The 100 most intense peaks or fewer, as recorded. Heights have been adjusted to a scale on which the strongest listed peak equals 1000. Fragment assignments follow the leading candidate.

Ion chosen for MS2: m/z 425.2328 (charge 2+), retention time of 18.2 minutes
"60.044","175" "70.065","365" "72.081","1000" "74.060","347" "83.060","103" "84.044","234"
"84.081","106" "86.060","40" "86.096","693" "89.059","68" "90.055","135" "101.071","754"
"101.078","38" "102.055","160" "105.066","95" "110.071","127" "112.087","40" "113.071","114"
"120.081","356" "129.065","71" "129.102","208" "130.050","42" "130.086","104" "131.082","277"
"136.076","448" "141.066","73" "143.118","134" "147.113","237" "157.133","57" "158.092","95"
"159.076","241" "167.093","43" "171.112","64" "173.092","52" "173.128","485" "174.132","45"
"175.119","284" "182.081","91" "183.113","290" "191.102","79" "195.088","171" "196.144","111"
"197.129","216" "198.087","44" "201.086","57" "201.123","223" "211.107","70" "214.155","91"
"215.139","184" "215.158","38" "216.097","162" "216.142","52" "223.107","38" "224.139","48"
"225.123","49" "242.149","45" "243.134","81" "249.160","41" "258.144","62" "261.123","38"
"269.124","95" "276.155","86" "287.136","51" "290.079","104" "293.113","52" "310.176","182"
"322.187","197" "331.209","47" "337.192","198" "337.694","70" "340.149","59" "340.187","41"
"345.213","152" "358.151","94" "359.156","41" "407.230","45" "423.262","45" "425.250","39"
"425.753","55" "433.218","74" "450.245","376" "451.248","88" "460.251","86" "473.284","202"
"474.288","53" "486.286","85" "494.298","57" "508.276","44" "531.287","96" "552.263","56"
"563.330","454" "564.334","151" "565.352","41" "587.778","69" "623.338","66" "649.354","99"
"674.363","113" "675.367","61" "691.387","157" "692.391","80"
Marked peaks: 60.044: immonium S, 84.044: immonium Q-NH3, 86.096: immonium L/I, 101.071: immonium Q, 112.087: immonium R-NH3, 120.081: immonium F, 131.082: a2, 141.066: b2-H2O, 158.092: y1-NH3, 159.076: b2, 175.119: y1, 269.124: b3-H2O, 287.136: b3, 322.187: y2, 433.218: y3-NH3, 450.245: y3, 451.248: y3 iso1, 563.330: y4, 564.334: y4 iso1, 674.363: y5-NH3, 675.367: y5-NH3 iso1, 691.387: y5, 692.391: y5 iso1
Hits:
- ASQIQFR, probability 99%
Modifications: none | Chemical formula: C37H60N12O11 | Calculated monoisotopic mass: 848.4505 Da | Matched intensity: 36% | Cleavages seen: 5 of 6 | Observed mass: 848.451 Da

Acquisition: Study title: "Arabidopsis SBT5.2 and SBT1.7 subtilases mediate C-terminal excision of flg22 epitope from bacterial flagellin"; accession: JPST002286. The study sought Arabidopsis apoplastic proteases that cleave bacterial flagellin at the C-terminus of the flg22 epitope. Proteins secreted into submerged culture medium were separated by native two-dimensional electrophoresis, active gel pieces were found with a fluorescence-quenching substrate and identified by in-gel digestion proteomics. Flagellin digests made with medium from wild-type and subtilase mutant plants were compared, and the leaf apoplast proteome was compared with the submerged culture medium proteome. Experimental condition: organism: Arabidopsis thaliana; strain: Columbia; material: leaf apoplastic fluid; genotype: wild type; extract: Lys-C/trypsin digest. Cleavage enzyme: trypsin. Recorded with HCD fragmentation (instrument: Q Exactive).